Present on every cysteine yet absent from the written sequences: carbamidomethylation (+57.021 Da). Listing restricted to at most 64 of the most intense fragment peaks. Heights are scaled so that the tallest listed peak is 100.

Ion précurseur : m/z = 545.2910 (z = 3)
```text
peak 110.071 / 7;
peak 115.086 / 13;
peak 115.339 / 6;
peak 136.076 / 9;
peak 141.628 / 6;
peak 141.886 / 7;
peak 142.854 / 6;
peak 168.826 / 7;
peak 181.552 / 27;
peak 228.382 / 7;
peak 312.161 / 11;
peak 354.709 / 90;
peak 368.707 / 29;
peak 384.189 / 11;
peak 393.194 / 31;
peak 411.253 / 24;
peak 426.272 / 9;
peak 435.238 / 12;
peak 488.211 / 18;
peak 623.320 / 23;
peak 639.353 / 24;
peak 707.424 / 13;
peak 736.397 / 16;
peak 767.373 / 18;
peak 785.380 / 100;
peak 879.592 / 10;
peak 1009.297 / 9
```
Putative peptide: ISKFYPIPSLHSTGS (90%)
Modified residues: none; Elemental formula: C76H116N18O22; Calculated mass: 1632.8512 Da; Error: +0.0 ppm; Share of listed intensity explained: 52%; From protein: STE20-like serine/threonine-protein kinase (SLK, Q9H2G2); Protein positions: 1221-1235; Protein's organism: Homo sapiens; Stretches of unproven order: I1-Y5, P8-L10, H11-S15
Assignments:
H immonium	110.071
Y immonium	136.076
b6^2	368.707
y8-18^2	384.189
y8^2	393.194
int(PSLH)	435.238
y5	488.211
int(PSLHST)	623.320
b5	639.353
y8-18	767.373
y8	785.380

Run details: Material from Homo sapiens was analysed. Recorded for this sample: strain: HAP1; material: cells; genotype: ADO knockout, transfected with JUNB-FLAG plasmid; health: chronic myelogenous leukemia derived cell line; treatment: non-targeting control siRNA; dose: 25 nM siRNA; medium: IMDM; extract: JUNB-FLAG immunoprecipitation (Flag-Trap), Arg-C digest. Instrument = Orbitrap Eclipse; fragmentation = HCD.